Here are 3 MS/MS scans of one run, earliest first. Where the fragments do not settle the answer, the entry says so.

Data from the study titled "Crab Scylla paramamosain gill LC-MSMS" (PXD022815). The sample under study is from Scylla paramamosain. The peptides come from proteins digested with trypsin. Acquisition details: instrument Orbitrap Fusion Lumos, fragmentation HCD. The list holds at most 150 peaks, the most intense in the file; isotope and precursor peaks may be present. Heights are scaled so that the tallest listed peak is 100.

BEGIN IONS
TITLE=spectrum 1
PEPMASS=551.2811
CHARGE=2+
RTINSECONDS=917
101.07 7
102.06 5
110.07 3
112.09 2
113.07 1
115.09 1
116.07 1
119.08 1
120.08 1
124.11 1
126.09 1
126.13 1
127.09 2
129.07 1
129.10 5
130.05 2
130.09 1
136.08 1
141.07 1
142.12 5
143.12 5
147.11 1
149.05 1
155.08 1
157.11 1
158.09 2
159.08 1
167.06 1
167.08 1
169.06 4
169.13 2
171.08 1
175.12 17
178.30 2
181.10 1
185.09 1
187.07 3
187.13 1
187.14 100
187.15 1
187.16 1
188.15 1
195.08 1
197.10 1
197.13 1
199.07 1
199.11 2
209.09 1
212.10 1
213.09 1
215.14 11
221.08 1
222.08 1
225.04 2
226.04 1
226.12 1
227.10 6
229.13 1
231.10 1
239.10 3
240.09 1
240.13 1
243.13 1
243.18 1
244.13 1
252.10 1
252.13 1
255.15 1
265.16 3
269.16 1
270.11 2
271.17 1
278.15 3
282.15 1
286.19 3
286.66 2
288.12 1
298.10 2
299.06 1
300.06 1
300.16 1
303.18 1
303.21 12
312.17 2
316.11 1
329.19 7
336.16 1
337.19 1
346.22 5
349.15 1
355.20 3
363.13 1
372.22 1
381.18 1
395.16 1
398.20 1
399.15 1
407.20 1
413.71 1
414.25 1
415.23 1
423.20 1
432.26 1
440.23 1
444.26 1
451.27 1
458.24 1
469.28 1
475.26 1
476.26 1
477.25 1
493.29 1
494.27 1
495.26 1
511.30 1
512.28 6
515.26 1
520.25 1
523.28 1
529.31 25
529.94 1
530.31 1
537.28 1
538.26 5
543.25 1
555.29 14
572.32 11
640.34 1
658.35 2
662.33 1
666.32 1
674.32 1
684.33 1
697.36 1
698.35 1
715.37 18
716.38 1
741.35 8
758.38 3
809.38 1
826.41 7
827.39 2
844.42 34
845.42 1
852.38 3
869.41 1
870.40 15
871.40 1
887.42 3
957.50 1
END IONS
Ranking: no reliable match
Measured neutral mass: 1100.548 Da

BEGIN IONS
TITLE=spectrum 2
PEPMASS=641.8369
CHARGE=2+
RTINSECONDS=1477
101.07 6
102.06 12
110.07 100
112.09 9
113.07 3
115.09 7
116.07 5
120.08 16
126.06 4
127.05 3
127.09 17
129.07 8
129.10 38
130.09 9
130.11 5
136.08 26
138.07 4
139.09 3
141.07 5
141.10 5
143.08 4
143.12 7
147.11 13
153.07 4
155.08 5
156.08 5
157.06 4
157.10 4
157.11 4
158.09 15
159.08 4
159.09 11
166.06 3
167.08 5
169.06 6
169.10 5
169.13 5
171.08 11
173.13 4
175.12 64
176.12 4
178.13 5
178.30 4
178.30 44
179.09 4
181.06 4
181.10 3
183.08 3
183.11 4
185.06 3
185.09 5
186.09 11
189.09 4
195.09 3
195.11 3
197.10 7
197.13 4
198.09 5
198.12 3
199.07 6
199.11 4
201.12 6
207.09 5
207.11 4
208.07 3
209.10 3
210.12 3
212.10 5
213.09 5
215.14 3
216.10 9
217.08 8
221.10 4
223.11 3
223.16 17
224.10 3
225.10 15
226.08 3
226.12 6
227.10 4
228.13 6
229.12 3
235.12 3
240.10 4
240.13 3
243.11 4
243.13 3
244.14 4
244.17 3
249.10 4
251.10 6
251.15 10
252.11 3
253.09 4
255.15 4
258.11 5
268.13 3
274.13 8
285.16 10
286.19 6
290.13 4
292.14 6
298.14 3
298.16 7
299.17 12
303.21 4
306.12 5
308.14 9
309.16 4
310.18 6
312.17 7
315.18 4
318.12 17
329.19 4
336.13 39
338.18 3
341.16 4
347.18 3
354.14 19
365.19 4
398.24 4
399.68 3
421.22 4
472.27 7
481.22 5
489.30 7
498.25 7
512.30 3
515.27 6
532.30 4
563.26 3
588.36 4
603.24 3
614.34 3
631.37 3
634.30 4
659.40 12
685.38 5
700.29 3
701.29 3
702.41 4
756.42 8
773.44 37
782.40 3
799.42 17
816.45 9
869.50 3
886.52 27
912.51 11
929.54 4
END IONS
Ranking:
  ESHLNAVWK[+43.0058]R (confidence 40%)
Measured neutral mass: 1281.659 Da
Annotated peaks: 102.06 a1, 110.07 immonium H, 112.09 immonium R-NH3, 157.11 y1-H2O, 158.09 y1-NH3, 159.09 immonium W, 175.12 y1, 176.12 y1 iso1, 189.09 a2, 199.07 b2-H2O, 217.08 b2, 285.16 int(NAV), 299.17 int(LNA), 329.19 y2-NH3, 336.13 b3-H2O, 338.18 int(SHL), 354.14 b3, 365.19 int(HLN), 398.24 int(LNAV), 515.27 y3-NH3, 532.30 y3, 563.26 b5-H2O, 614.34 y4-NH3, 631.37 y4, 634.30 b6-H2O, 685.38 y5-NH3, 702.41 y5, 799.42 y6-NH3, 816.45 y6, 912.51 y7-NH3, 929.54 y7

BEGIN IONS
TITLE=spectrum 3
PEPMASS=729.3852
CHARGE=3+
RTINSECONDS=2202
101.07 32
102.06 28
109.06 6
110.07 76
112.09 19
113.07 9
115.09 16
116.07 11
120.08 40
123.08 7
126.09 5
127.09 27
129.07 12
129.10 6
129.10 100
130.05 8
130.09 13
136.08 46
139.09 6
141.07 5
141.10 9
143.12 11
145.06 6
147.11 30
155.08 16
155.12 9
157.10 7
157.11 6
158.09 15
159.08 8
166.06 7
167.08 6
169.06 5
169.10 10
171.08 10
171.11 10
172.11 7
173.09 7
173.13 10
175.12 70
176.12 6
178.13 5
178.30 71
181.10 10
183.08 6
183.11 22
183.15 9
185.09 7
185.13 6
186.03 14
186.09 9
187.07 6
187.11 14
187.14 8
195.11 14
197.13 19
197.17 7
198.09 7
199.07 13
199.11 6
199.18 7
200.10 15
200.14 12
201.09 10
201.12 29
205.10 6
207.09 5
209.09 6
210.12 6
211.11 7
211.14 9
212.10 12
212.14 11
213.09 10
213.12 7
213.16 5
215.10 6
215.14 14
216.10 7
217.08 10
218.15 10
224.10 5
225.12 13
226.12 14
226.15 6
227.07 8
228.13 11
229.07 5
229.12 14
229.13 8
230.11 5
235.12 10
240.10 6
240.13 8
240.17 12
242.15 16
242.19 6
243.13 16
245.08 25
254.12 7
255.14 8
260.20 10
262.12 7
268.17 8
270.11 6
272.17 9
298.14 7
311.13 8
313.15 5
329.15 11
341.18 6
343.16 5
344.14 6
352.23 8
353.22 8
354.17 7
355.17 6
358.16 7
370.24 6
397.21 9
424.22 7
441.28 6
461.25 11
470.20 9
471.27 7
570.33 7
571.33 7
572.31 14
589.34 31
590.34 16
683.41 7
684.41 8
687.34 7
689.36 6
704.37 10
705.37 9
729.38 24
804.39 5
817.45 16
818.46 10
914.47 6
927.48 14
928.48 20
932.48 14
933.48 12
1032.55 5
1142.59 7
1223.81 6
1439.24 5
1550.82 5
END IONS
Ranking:
  KLQAELEDVQVDIDTNRAK picked at isotope +1 (confidence 90%)
  KLQAELEDVQ[+0.9840]VDIDTNRAK (confidence 5%)
A deamidated peptide is hard to tell from a heavier isotope of the unmodified one.
Bond coverage: 12 of 18
Measured neutral mass: 2185.134 Da (M+1 peak)
Annotated peaks, taking the likeliest candidate: 101.07 immonium Q, 102.06 immonium E, 112.09 immonium R-NH3, 129.10 y1-H2O, 130.09 y1-NH3, 147.11 y1, 200.14 y2-H2O, 201.12 y2-NH3, 212.14 b4-H2O^2+, 218.15 y2, 242.19 b2, 352.23 b3-H2O, 353.22 b3-NH3, 370.24 b3, 441.28 b4, 471.27 y4-NH3, 570.33 b5, 571.33 y5-H2O, 572.31 y5-NH3, 589.34 y5, 590.34 y5 iso1, 683.41 b6, 684.41 b6 iso1, 704.37 y6, 705.37 y6 iso1, 817.45 y7, 818.46 y7 iso1, 914.47 y8-H2O, 927.48 b8, 928.48 b8 iso1, 932.48 y8, 933.48 y8 iso1, 1142.59 y10-NH3